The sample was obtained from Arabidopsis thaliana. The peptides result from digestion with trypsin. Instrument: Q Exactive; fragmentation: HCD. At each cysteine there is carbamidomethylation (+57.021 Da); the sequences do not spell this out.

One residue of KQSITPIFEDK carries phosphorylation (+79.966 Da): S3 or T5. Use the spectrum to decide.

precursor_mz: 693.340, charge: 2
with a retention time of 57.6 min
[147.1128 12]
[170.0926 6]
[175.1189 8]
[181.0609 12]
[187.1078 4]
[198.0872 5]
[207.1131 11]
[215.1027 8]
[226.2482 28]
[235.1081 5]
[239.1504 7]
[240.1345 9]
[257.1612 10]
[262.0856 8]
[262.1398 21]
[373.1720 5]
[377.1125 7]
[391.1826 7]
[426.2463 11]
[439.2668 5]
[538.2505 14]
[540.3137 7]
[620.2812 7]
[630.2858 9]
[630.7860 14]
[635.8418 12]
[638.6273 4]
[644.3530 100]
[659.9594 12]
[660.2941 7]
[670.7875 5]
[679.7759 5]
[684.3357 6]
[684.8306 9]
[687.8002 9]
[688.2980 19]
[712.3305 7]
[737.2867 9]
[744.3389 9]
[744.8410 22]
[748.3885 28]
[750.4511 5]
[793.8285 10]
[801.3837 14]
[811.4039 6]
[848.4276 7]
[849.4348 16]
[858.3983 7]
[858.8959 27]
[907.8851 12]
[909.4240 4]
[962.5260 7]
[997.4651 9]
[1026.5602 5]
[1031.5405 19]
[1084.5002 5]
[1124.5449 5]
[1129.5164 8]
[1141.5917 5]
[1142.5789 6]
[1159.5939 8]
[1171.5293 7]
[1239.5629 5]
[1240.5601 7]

Compatible with y7 at 849.4348 and y8 at 962.5260: S3. Not compatible: T5. Result: site S3, KQS[Phospho]ITPIFEDK.

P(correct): 0.95
Fragment ions: 147.1128 y1 | 239.1504 b2-H2O | 240.1345 b2-NH3 | 257.1612 b2 | 262.1398 y2 | 373.1720 y3-H2O | 391.1826 y3 | 439.2668 b4-H3PO4 | 538.2505 y4 | 540.3137 b5-H3PO4 | 620.2812 b10++ | 644.3530 p-H3PO4++ | 684.3357 p-H2O++ | 684.8306 p-NH3++ | 748.3885 y6 | 750.4511 b7-H3PO4 | 848.4276 b7 | 849.4348 y7 | 962.5260 y8 | 1026.5602 b9-H3PO4 | 1031.5405 y9-H3PO4 | 1124.5449 b9 | 1129.5164 y9 | 1141.5917 b10-H3PO4 | 1159.5939 y10-H3PO4 | 1239.5629 b10 | 1240.5601 y10-NH3